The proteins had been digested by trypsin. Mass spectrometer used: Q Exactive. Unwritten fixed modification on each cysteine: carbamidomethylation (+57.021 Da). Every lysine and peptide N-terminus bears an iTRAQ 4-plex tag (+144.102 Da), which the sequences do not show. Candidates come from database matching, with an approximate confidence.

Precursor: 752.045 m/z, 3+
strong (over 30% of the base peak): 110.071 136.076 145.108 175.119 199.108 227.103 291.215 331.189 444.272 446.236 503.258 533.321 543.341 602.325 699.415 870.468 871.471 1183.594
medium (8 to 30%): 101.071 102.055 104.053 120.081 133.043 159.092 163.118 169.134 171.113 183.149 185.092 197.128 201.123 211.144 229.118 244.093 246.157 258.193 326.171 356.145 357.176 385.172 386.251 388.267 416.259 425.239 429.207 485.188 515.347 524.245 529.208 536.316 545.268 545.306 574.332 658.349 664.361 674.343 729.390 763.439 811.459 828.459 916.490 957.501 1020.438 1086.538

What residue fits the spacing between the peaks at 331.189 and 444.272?
The separation is 113.083, consistent with leucine or isoleucine (L/I) at residue mass 113.084.

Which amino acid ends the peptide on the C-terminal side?
Arginine, written R.

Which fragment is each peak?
[(175.119, "y1"), (416.259, "y4"), (699.415, "y7"), (828.459, "y8"), (957.501, "y9"), (1086.538, "y10"), (1183.594, "y11"), (331.189, "b1"), (444.272, "b2"), (543.341, "b3"), (811.459, "b7"), (515.347, "a3"), (356.145, "int(EPE)"), (485.188, "int(EPEE)"), (529.208, "int(PGGGME)"), (102.055, "imm(E)"), (104.053, "imm(M)"), (159.092, "imm(W)"), (145.108, "tag ion")]

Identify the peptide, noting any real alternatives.
#1 WIVPGGGMEPEEEPSVAAVR 0.99

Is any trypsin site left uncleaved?
Count: 0.

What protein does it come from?
Diphosphoinositol polyphosphate phosphohydrolase 1 (Nudt3, Q9JI46), residues 46 to 65 (shared; other genes: 1).

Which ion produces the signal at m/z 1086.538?
What appears at m/z 1086.538 is y10, namely the last 10 residues (EEEPSVAAVR), charge 1+.